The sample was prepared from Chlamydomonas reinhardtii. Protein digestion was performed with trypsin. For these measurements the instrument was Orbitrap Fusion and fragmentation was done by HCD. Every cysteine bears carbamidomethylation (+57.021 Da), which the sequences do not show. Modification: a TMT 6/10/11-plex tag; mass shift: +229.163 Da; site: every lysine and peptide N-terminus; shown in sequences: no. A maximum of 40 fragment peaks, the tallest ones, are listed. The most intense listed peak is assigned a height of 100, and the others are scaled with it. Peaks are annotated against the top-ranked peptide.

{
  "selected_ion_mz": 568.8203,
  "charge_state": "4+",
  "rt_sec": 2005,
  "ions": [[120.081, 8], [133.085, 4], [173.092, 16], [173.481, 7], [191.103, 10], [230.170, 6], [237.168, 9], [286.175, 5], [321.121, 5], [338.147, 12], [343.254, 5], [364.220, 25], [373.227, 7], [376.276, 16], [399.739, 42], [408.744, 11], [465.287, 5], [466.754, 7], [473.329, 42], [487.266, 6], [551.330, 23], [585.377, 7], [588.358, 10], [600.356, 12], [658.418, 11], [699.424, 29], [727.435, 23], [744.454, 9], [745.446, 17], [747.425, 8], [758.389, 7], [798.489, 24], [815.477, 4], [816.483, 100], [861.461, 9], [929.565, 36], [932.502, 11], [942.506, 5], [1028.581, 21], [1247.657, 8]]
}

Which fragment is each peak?
y1+ +K: 376.276
y2+ +P: 473.329
y2++: 237.168
y3+ +D: 588.358
y5+ +GV: 744.454
b2+ +QE: 487.266
b3+ +L: 600.356
b4+ +F: 747.425
b5+ +N: 861.461
b6+ +A: 932.502
b9+ +LSD: 1247.657
b7-NH3+: 1028.581
immonium F: 120.081
cleaved tag: 230.170

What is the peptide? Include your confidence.
QELFNALSDPALGVDPK
Confidence: 99%